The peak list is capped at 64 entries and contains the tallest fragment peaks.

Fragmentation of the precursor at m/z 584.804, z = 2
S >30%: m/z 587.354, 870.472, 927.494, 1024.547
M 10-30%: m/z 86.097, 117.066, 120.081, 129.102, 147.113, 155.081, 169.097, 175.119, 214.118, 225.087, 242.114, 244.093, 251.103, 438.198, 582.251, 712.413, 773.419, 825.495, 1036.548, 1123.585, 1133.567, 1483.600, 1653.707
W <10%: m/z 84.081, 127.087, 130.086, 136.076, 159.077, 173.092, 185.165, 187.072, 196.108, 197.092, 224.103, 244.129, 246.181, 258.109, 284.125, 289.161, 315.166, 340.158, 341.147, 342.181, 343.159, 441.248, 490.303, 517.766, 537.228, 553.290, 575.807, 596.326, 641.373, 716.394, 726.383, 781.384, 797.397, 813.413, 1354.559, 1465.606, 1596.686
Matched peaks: y1 (147.113) | y2 (246.181) | y4 (490.303) | y5 (587.354) | y6 (716.394) | y7 (773.419) | y8 (870.472) | y9 (927.494) | y10 (1024.547) | b2 (242.114) | b6 (582.251) | y1-H2O (129.102) | y1-NH3 (130.086) | b2-H2O (224.103) | a1 (117.066) | a2 (214.118) | int(PG-CO) (127.087) | int(PG) (155.081) | int(GE-CO) (159.077) | int(GE) (187.072) | int(PGE) (284.125) | int(GPGE) (341.147) | int(PPF) (342.181) | int(PGPGE) (438.198) | int(PPFV) (441.248) | immonium K-NH3 (84.081) | immonium F (120.081)
Best match: (+57.02)-SPGPGEPPFVK (confidence 0.80)
Precursor neutral mass: 1167.593 Da

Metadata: Derived from Arabidopsis thaliana. Sample details: strain: Col-0; material: root; treatment: biotin 150 µM, 1 h; extract: streptavidin pull-down of biotinylated proteins. The peptides result from digestion with trypsin. The instrument used was Q Exactive HF. Processing: isotope clusters collapsed and converted to charge 1; other peaks left as measured.